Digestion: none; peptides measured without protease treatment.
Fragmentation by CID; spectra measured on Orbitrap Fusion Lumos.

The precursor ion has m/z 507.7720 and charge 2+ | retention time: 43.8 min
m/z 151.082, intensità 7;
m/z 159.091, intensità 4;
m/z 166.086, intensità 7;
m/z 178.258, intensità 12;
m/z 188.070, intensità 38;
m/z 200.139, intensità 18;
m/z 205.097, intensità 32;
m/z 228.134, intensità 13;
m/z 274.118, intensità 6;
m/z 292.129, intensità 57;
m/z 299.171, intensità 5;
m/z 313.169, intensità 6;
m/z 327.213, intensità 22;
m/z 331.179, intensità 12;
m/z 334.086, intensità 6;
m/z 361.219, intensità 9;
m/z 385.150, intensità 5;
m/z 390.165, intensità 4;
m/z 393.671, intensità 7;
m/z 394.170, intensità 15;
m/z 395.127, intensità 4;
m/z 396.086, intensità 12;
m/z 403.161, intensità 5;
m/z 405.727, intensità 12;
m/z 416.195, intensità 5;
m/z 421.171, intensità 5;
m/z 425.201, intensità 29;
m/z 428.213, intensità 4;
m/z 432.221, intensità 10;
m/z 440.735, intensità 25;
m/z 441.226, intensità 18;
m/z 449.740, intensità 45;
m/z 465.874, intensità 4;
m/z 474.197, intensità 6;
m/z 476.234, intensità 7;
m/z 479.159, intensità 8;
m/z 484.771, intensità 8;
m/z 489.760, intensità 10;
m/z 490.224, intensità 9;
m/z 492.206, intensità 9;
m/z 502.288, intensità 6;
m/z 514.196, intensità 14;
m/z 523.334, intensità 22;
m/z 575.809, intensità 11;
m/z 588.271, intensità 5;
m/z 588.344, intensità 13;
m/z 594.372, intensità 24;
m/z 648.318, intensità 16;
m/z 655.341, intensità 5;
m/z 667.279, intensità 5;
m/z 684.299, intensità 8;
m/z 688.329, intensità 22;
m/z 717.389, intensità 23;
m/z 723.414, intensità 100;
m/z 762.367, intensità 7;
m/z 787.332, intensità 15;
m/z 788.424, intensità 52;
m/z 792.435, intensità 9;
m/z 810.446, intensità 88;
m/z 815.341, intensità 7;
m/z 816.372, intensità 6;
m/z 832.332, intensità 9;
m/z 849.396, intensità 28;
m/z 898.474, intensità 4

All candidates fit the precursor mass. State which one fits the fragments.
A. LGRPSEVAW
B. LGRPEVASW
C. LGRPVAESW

C = LGRPVAESW. Ion types: b and y; matched: 5 for A, 7 for B and 11 for C.

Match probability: 99%
Fragment ions: 723.414 b7, 810.446 b8, 292.129 y2, 205.097 y1, 594.372 b6, 327.213 b3, 688.329 y6, 523.334 b5, 405.727 b8++, 492.206 y4, 792.435 b8-H2O, 474.197 y4-H2O, 274.118 y2-H2O, 403.161 y3-H2O, 421.171 y3, 159.091 immonium W
Probable co-eluting peptide: NLAENISRV/2 at m/z 508.28, with 228.134 b2, 299.171 b3, 361.219 y3, 428.213 b4, 588.344 y5, 655.341 b6, 717.389 y6, 788.424 y7, 898.474 b8